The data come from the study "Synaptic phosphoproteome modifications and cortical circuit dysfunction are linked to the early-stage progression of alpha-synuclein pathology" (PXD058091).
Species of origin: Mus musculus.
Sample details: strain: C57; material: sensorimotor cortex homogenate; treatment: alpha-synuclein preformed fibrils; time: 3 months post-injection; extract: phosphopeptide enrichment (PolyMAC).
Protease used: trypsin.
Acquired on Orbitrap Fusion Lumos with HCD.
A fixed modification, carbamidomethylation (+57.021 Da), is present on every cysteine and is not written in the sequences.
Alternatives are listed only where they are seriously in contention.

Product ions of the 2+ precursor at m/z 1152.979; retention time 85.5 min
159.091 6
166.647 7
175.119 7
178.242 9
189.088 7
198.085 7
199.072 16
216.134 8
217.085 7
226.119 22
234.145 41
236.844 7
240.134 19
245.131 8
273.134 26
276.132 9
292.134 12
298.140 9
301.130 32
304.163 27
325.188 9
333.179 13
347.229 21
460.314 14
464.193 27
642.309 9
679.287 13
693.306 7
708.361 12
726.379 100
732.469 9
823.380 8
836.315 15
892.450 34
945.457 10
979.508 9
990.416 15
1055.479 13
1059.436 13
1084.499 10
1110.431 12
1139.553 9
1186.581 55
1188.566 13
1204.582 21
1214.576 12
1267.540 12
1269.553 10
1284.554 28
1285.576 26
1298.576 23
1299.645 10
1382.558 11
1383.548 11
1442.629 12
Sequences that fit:
1. NWYQSMIPQS(+79.97)PS(+79.97)PPLDER | 0.99
Molecular formula: C95H143N25O36P2S | Intensity explained: 34% | Cleavages seen: 6 of 17 | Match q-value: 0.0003 | Species: Mus musculus | Measured neutral mass: 2303.943 Da
Fragment annotation:
ion	m/z
y1	175.119
y2	304.163
y6	726.379
b2	301.130
b3	464.193
b5	679.287
y6-H2O	708.361
y8-H3PO4	892.450
y11-H3PO4	1284.554
a2	273.134
W immonium	159.091